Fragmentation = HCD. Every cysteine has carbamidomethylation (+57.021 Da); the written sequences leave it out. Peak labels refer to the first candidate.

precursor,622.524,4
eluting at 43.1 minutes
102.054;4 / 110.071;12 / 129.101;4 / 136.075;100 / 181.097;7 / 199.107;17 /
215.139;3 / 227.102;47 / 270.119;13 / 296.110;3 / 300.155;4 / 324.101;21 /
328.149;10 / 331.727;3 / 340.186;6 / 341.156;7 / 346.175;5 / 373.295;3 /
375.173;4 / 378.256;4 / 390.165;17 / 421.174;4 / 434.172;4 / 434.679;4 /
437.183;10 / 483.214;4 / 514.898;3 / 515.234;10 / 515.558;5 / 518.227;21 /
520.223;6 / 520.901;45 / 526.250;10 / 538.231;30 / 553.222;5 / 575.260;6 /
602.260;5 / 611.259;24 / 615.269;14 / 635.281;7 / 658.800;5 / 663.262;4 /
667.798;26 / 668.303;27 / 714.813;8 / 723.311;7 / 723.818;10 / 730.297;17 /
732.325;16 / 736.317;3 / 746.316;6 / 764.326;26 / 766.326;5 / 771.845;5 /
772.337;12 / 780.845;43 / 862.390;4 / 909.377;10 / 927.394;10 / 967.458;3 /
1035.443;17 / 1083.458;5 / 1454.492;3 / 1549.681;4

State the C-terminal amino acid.
Asparagine (N).

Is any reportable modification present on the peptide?
Yes: deamidation on N16.

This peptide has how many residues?
It contains 21 residues.

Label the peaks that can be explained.
* 270.119 = y2
* 341.156 = y3
* 615.269 = y5
* 730.297 = y6
* 1035.443 = y9
* 518.227 = y9^2
* 611.259 = y11^2
* 667.798 = y12^2
* 732.325 = y13^2
* 780.845 = y14^2
* 520.901 = y14^3
* 862.390 = y15^2
* 575.260 = y15^3
* 324.101 = b2
* 437.183 = b3
* 538.231 = b4
* 635.281 = b5
* 764.326 = b6
* 927.394 = b7
* 1549.681 = b13
* 602.260 = y11-H2O^2
* 658.800 = y12-H2O^2
* 723.311 = y13-H2O^2
* 723.818 = y13-NH3^2
* 771.845 = y14-H2O^2
* 772.337 = y14-NH3^2
* 520.223 = b4-H2O
* 746.316 = b6-H2O
* 909.377 = b7-H2O
* 296.110 = a2
* 181.097 = internal TP-H2O
* 199.107 = internal TP
* 215.139 = internal LT
* 227.102 = internal PE
* 300.155 = internal ELG
* 328.149 = internal TPE
* 340.186 = internal PEL
* 390.165 = internal PEY
* 526.250 = internal PELGE
* 102.054 = imm E
* 110.071 = imm H
* 136.075 = imm Y
* 668.303 = y12^2 iso1

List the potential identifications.
YCLTPEYPELGEPAHN[Deamidated]HHAHN, probability 99%

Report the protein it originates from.
Calponin-1 (CNN1, P51911), residues 272 to 292.

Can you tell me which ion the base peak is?
Assignment for m/z 136.075: imm Y, i.e. the immonium ion of tyrosine.